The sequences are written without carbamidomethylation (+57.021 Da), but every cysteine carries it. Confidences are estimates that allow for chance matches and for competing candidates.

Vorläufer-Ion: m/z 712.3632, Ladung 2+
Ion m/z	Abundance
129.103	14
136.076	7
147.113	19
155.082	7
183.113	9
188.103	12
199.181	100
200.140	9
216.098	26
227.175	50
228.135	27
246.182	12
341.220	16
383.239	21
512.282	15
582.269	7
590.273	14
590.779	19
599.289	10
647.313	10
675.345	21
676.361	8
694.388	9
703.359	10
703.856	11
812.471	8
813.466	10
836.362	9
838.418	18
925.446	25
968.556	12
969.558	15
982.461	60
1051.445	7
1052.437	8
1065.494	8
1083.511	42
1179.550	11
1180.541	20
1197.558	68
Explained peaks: 129.103 y1-H2O | 136.076 imm Y | 147.113 y1 | 188.103 internal NT-CO | 199.181 a2 | 200.140 internal LN-CO | 216.098 internal NT | 227.175 b2 | 228.135 internal LN | 246.182 y2 | 341.220 b3 | 383.239 y3 | 512.282 y4 | 590.273 y10-H2O²⁺ | 590.779 y10-H2O²⁺ isotope | 599.289 y10²⁺ | 647.313 y11-NH3²⁺ | 675.345 y5 | 703.359 precursor-H2O²⁺ | 703.856 precursor-NH3²⁺ | 838.418 y6 | 925.446 y7 | 982.461 y8 | 1065.494 y9-H2O | 1083.511 y9 | 1179.550 y10-H2O | 1180.541 y10-NH3 | 1197.558 y10
Peptide call: LLNTGSYYEHVK
Confidence: 0.99
Modified residues: none
Calculated monoisotopic mass: 1422.7143 Da
Mass error: -1.7 ppm
Cleavages seen: 10 of 11
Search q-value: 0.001
Protein: Cyclic GMP-AMP synthase (CGAS, Q8N884)
Taxon: Homo sapiens
Measured neutral mass: 1422.712 Da
Cleavage: one end was not made by the enzyme

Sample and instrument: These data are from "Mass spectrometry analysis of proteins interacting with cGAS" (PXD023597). The biological material was derived from Homo sapiens. Sample details: strain: HEK293A; material: cell lysate immunoprecipitate; extract: S-protein agarose pull-down, SDS-PAGE gel slices, trypsin digest. Enzymatic digestion was performed using trypsin. The spectra come from LTQ Orbitrap Elite, and fragmentation was by HCD.